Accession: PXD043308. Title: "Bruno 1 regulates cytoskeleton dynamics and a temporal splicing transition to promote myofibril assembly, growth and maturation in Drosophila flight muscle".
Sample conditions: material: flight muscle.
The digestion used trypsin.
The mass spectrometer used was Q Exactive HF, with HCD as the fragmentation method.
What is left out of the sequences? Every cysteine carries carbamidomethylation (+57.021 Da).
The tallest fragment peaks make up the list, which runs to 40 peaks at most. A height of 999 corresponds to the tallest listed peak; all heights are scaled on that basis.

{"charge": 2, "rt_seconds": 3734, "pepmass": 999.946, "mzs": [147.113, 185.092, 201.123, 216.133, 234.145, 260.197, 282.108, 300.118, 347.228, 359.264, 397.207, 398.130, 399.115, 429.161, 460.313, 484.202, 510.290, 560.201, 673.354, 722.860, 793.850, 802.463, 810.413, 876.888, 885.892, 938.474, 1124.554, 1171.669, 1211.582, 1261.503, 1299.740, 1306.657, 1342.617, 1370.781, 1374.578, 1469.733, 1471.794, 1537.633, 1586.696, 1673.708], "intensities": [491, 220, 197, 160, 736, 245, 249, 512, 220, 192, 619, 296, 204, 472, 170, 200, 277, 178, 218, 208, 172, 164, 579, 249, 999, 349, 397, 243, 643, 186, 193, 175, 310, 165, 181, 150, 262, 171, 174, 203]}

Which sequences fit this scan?
LDPSDEMSWQHYLYSK
Est. probability: 0.99

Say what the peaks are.
885.892 (y14 2+), 234.145 (y2), 1211.582 (y9), 397.207 (y3), 810.413 (y6), 300.118 (int(DPS)), 147.113 (y1), 429.161 (int(PSDE)), 1124.554 (y8), 938.474 (y7), 1342.617 (y10), 510.290 (y4), 282.108 (int(DPS-H2O)), 876.888 (y14-H2O 2+), 185.092 (int(PS)), 673.354 (y5), 1673.708 (y13), 201.123 (a2), 560.201 (int(PSDEM)), 1586.696 (y12), 793.850 (y12 2+), 216.133 (y2-H2O)

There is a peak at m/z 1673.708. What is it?
m/z 1673.708 corresponds to y13, i.e. the last 13 residues (SDEMSWQHYLYSK), charge 1+.

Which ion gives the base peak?
At m/z 885.892 the ion is y14 2+, which denotes the last 14 residues (PSDEMSWQHYLYSK), charge 2+.

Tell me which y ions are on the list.
y1, y2, y3, y4, y5, y6, y7, y8, y9, y10, y12, y13 and y14.